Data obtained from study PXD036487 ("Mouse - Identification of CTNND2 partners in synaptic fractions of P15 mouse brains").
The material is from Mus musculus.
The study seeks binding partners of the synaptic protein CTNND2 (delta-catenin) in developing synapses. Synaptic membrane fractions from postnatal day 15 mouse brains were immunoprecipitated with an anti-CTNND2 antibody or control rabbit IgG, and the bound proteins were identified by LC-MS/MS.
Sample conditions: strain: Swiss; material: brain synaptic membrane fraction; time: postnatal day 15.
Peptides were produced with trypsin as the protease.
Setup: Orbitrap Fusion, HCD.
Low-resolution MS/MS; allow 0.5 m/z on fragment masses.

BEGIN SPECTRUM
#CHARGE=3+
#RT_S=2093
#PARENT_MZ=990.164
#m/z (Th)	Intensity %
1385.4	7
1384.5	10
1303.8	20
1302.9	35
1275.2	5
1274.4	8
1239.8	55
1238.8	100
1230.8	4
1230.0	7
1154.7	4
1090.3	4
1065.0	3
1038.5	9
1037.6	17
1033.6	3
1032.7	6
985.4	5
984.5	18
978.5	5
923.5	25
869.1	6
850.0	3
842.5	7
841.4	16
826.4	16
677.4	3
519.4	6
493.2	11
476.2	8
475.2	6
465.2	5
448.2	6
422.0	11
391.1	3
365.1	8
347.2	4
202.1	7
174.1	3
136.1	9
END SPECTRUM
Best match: NSYGAPAEDIKQNQVSTQPVPQEPSRK [strong]
Modified residues: none
Monoisotopic mass: 2967.4686 Da
Source protein: Catenin delta-2 (Ctnnd2, O35927)
Location: 1148-1174
Protein's organism: Mus musculus
Neutral mass: 2967.470 Da
Residues the ladder does not order: N1-S2, P6-A7, I10-V15, S16-Q18, P19-V20, P21-K27
Peak assignments:
841.4,y7
1037.6,y9
519.4,y9(2+)
677.4,y12(2+)
1032.7,y18(2+)
1090.3,y19(2+)
1154.7,y20(2+)
1238.8,y22(2+)
826.4,y22(3+)
850.0,y23(3+)
1302.9,y24(2+)
869.1,y24(3+)
1384.5,y25(2+)
202.1,b2
365.1,b3
422.0,b4
493.2,b5
1065.0,b20(2+)
347.2,b3-H2O
475.2,b5-H2O
476.2,b5-NH3
174.1,a2
465.2,a5
923.5,y8-NH3 or y25(3+)
1274.4,y23(2+) or b12
984.5,precursor-H2O(3+)
136.1,Imm-Y
842.5,y7 isotope
1038.5,y9 isotope